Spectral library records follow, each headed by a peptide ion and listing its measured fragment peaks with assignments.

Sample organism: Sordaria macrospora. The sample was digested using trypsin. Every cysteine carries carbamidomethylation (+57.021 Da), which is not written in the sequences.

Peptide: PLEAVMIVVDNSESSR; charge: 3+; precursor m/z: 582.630
794.327 1000 y7
641.333 865 b6
893.393 705 y8
679.300 591 y6
510.293 491 b5
754.416 390 b7
187.144 386
411.224 374 b4
941.504 353
631.341 320
777.303 287 y7-NH3
518.257 256
340.186 219 b3
992.463 202 y9
349.182 198 y3
565.252 192 y5
212.103 165
350.132 157
662.273 151 y6-NH3
478.225 146 y4
876.367 144 y8-NH3
175.119 140 y1
601.369 139
730.403 130
136.075 125
956.576 122
187.108 122 internal VD-CO
403.229 117
844.449 116
274.187 112
613.333 107 a6
183.149 104 a2
482.295 96 a5
171.149 95
576.334 94
362.137 90
215.138 90
311.170 83
211.144 82 b2
675.398 81
854.482 77
215.102 75 internal VD
788.485 72
169.096 65
565.334 65
314.170 62 internal LEA
643.329 60
726.416 59 a7
975.433 57 y9-NH3
942.492 57
141.102 53
471.257 52
859.520 52
245.127 50 y2-NH3
797.482 45
813.358 42
853.482 39 b8
924.470 38
926.456 37
564.266 35
300.154 35 internal EAV
609.329 35
659.339 35
360.195 34
Estimated confidence: 99%

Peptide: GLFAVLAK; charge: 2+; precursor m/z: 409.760
143.118 1000 a2
120.081 469 imm. F
86.097 319 imm. L/I
648.407 240 y6
501.339 240 y5
171.113 212 b2
318.181 199 b3
218.150 177 y2
331.234 168 y3
430.302 154 y4
219.113 135 internal FA
147.113 76 y1
284.197 74 internal AVL
191.118 63 internal FA-CO
129.102 49 y1-H2O
431.265 43 internal LFAV
324.704 43 y6++
273.160 40
301.831 38
389.219 32 b4
355.233 27 internal AVLA
403.231 26
130.086 22 y1-NH3
84.081 21 imm. K-NH3
200.139 18 y2-H2O
502.299 16
301.787 14
332.198 12 internal LFA
72.081 12 imm. V
Estimated confidence: 99%

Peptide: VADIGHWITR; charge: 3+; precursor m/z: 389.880
575.330 1000 y4
86.097 848 imm. L/I
769.411 720 y6
952.611 579
502.333 527
882.492 442 y7
187.144 441 internal IT-CO
129.102 426
143.118 420 a2
1068.558 409 y9
356.699 408 y5++
136.076 361
201.123 344
249.160 328
712.391 318 y5
385.208 294 y6++
110.072 293 imm. H
175.119 291 y1
997.515 264 y8
416.262 244
171.113 229 b2
195.087 180 internal GH
477.311 172
612.383 145
303.178 136
855.562 125
317.176 124
276.166 117 y2
157.133 115
543.341 114
215.138 96 internal IT
167.092 90 internal GH-CO
147.113 83
120.081 76
615.415 74
555.351 73
770.401 67
517.287 67
367.689 64
423.198 64 internal DIGH
84.081 63
130.087 63
466.244 63
255.148 62
308.170 61 internal IGH
754.512 61
101.071 59
494.232 56
315.175 55
371.229 53
381.162 52
395.203 52
286.143 51 b3
476.308 51
187.071 49 internal AD
409.192 46
260.196 46
185.127 43
240.134 42
624.396 40
324.145 39 internal HW
277.155 39
178.061 38
159.077 38 internal AD-CO
Estimated confidence: 99%